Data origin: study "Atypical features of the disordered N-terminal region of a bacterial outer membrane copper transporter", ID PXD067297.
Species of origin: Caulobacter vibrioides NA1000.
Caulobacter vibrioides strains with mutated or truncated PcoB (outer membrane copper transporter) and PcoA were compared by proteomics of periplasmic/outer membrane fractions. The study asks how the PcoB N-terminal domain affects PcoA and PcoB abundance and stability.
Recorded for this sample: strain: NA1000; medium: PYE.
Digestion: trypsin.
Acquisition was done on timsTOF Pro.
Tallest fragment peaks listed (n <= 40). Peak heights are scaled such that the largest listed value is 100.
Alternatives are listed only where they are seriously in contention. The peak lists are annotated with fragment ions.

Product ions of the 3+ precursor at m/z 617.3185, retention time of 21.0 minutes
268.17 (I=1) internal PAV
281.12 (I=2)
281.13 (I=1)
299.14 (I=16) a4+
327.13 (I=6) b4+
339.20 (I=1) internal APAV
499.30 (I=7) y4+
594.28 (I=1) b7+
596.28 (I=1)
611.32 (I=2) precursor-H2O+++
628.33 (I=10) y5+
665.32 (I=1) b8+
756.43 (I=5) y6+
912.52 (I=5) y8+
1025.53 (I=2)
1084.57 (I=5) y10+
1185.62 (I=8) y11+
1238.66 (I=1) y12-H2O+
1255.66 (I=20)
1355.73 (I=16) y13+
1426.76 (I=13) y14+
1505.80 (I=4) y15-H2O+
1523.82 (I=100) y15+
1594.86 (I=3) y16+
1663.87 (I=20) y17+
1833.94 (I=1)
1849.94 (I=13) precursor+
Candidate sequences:
* GES(-h2o)APAVATGDGVKEPLNR | low
* GE(-h2o)SAPAVATGDGVKEPLNR | very low
From protein: Outer membrane protein (CCNA_03609, A0A0H3CCM9); Location: 375-393; Organism: Caulobacter vibrioides; Observed mass: 1848.934 Da